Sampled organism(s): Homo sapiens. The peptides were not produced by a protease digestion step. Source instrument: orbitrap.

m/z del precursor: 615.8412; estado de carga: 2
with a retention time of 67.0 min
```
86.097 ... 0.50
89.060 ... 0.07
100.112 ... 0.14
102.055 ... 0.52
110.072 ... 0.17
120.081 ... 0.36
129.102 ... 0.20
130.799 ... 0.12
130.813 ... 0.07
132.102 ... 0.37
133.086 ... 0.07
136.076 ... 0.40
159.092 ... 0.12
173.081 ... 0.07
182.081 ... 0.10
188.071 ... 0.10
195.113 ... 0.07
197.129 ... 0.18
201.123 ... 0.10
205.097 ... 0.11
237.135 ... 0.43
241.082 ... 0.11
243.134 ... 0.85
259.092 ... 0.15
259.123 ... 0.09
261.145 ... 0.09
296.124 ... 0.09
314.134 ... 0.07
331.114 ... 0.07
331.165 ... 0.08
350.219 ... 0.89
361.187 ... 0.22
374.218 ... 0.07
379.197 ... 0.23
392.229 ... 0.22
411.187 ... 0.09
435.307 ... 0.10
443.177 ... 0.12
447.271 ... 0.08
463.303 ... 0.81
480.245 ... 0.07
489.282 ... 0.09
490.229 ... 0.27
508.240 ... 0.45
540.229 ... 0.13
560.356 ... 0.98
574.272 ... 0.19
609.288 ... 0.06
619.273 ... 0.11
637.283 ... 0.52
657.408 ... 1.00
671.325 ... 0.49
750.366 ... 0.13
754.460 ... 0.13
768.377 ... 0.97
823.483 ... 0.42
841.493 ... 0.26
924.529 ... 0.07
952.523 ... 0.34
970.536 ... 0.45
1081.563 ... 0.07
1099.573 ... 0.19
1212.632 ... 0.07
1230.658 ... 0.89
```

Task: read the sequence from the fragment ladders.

From precursor m/z 615.8412 and charge 2+, the neutral mass comes to 1229.668 Da.

Reading from the C-terminal end, the y series starts at water plus a proton (19.018):
y1 132.102: +113.084 = L/I
y2 261.145: +129.043 = E
y? 574.272: +313.127 = an unresolved gap
y? 671.325: +97.053 = P
y? 768.377: +97.052 = P
From the last y ion up to MH+: 462.30 = an unresolved gap

For the b series, read from the N-terminus and start from a proton (1.007):
b2 237.135: +236.128 = a mass that would fit H + V
b3 350.219: +113.084 = L/I
b4 463.303: +113.084 = L/I
b5 560.356: +97.053 = P
b6 657.408: +97.052 = P
b7 754.460: +97.052 = P
b8 841.493: +87.033 = S
b9 970.536: +129.043 = E
b10 1099.573: +129.037 = E
Last b ion to whole peptide (MH+, less water): 113.09 = L/I

The steps fix [236.128 Da]LLPPPSEEL, where a mass stands for residues that they leave open. Each L may be isoleucine.

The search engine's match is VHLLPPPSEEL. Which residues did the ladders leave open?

VH weighs 236.127, for the gap of 236.128.
Peptide mass: 1229.666 Da (calculated).

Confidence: 99%
Peak assignments:
132.102 → y(1)
261.145 → y(2)
574.272 → y(5)
671.325 → y(6)
768.377 → y(7)
237.135 → b(2)
350.219 → b(3)
463.303 → b(4)
560.356 → b(5)
657.408 → b(6)
754.460 → b(7)
841.493 → b(8)
970.536 → b(9)
1099.573 → b(10)
243.134 → y(2)-H2O
750.366 → y(7)-H2O
823.483 → b(8)-H2O
952.523 → b(9)-H2O
1081.563 → b(10)-H2O
435.307 → a(4)
195.113 → int. PP
241.082 → int. EE-H2O
259.092 → int. EE
296.124 → int. PSE-H2O
314.134 → int. PSE
379.197 → int. PPPS
411.187 → int. PPSE
443.177 → int. PSEE
508.240 → int. PPPSE
540.229 → int. PPSEE
637.283 → int. PPPSEE
86.097 → imm(L/I)
102.055 → imm(E)
110.072 → imm(H)